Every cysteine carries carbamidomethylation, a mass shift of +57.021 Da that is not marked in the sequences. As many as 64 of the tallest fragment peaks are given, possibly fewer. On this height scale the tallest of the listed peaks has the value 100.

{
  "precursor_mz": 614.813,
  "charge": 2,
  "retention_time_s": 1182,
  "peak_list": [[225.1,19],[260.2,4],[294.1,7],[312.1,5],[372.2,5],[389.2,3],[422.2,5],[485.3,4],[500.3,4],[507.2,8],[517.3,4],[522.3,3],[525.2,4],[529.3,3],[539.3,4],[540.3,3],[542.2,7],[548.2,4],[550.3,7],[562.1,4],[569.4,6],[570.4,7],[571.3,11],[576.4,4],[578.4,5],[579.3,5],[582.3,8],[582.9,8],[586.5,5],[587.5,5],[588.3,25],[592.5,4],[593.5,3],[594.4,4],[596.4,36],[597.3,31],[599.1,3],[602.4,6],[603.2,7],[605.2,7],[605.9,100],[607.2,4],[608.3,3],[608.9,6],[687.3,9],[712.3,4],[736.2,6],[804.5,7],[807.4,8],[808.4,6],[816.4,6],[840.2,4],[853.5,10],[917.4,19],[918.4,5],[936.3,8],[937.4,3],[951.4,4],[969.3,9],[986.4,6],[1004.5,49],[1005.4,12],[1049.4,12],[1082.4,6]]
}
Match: HSSTEGLQELK, 98%
Chemical formula: C51H85N15O20
Monoisotopic mass: 1227.6095 Da
Precursor neutral mass: 1227.611 Da
Specificity: one end was not made by the enzyme
Interpreted peaks:
| m/z | ion |
|---|---|
| 260.2 | y_2 |
| 389.2 | y_3 |
| 517.3 | y_4 |
| 687.3 | y_6 |
| 816.4 | y_7 |
| 917.4 | y_8 |
| 1004.5 | y_9 |
| 225.1 | b_2 |
| 312.1 | b_3 |
| 542.2 | b_5 |
| 599.1 | b_6 |
| 712.3 | b_7 |
| 969.3 | b_9 |
| 1082.4 | b_10 |
| 372.2 | y_3-17 |
| 986.4 | y_9-18 |
| 294.1 | b_3-18 |
| 951.4 | b_9-18 |
| 605.9 | p-18(2+) |
| 918.4 | y_8 isotope |
| 1005.4 | y_9 isotope |

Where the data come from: Conditions of this sample: run type: standard; material: synthetic tryptic peptide pool. Mass spectrometer Orbitrap Fusion ETD, fragmentation CID. Fragment masses are of low resolution, good to about 0.5 m/z. Source: synthetic peptides.